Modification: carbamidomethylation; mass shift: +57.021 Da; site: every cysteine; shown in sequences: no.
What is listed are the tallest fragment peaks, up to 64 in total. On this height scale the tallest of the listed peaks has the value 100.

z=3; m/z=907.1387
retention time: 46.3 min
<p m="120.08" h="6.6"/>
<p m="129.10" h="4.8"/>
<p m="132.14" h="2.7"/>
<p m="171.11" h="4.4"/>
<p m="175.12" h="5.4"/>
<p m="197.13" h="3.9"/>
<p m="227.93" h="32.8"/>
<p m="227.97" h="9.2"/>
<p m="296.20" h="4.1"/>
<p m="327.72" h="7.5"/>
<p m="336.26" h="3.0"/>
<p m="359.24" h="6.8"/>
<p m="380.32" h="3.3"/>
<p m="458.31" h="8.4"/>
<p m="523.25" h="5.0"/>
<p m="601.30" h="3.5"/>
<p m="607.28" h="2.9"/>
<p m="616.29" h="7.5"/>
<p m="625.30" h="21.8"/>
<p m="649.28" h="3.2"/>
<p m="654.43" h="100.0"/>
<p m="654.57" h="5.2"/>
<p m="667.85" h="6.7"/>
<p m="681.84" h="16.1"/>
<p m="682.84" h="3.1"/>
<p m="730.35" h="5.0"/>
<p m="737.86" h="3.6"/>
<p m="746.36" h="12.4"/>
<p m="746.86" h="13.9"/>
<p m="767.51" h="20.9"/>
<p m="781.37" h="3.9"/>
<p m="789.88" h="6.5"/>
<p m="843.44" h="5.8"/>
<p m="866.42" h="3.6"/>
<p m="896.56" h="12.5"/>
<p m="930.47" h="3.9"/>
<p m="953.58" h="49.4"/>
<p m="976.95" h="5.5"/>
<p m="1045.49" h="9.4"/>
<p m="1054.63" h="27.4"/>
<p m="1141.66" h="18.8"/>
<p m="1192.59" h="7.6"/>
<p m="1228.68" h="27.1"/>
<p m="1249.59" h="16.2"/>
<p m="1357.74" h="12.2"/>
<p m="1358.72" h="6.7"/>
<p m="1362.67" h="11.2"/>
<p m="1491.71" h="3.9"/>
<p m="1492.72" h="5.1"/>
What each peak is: immonium F (120.08) | int(GL) (171.11) | y1 (175.12) | int(PV) (197.13) | int(PVV) (296.20) | y6^2+ (327.72) | y3 (359.24) | y4 (458.31) | b9^2+ (523.25) | b11-H2O^2+ (616.29) | b11^2+ (625.30) | y6 (654.43) | b12^2+ (681.84) | b6 (730.35) | b13^2+ (746.36) | b13^2+ M+1 (746.86) | y7 (767.51) | b14-NH3^2+ (781.37) | b14^2+ (789.88) | b7 (843.44) | y8 (896.56) | b8 (930.47) | y9 (953.58) | b18^2+ (976.95) | b9 (1045.49) | y10 (1054.63) | y11 (1141.66) | y12 (1228.68) | b11 (1249.59) | y13 (1357.74) | b12 (1362.67) | b13 (1491.71) | b13 M+1 (1492.72)
First choice: KTFSHELSDFGLESSTGEIPVVAIR
How sure: firm
Next best: none close
Modifications: none
Theoretical neutral mass: 2718.3865 Da
Error: +2.9 ppm
Cleavages seen: 16 of 24
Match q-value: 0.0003

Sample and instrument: The study covers Mus musculus and Heterocephalus glaber. The study asks how naked mole-rat hearts handle glycogen under anoxia and whether amylase protein is present in naked mole-rat and mouse organs. Heart, liver and brain homogenates from both species were separated by SDS-PAGE, and bands in the expected amylase size ranges were excised and analysed by proteomics to verify amylase. Sample details: extract: in-gel tryptic digest. Proteins were subjected to digestion with trypsin. The fragmentation method was HCD, and the measurements were made on Orbitrap Exploris 480.